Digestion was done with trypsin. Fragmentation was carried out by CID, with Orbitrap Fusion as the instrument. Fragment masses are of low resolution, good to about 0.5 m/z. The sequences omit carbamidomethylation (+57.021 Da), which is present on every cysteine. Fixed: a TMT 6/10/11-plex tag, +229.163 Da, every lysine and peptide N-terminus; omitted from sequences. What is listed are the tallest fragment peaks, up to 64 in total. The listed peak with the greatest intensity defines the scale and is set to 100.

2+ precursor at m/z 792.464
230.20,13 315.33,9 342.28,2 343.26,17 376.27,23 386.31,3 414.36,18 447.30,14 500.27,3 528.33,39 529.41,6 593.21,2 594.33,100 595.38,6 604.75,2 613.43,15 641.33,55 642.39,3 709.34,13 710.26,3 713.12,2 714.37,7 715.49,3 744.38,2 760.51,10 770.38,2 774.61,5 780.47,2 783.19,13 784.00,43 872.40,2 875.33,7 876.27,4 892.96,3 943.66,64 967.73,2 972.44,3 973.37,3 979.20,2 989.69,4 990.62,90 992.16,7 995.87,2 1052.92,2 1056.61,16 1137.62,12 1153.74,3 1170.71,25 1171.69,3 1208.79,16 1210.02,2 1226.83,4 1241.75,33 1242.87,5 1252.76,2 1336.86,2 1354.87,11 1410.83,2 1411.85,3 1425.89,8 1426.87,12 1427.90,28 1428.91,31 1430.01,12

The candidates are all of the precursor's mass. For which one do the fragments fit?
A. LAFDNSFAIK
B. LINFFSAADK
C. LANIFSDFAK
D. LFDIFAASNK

C
For the b and y ions, the match counts are 6 for A, 4 for B, 16 for C and 5 for D.

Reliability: 99%
Fragment matches:
315.33	a1
343.26	b1
376.27	y1
386.31	a2
414.36	b2
447.30	y2
500.27	a3
528.33	b3
529.41	b3 M+1
594.33	y3
595.38	y3 M+1
613.43	a4
641.33	b4
642.39	b4 M+1
709.34	y4
710.26	y4 M+1
760.51	a5
770.38	b5-H2O
783.19	prec-H2O++
943.66	y6
972.44	b7-H2O
990.62	b7
1056.61	y7
1137.62	b8
1153.74	y8-NH3
1170.71	y8
1171.69	y8 M+1
1208.79	b9
1241.75	y9
1242.87	y9 M+1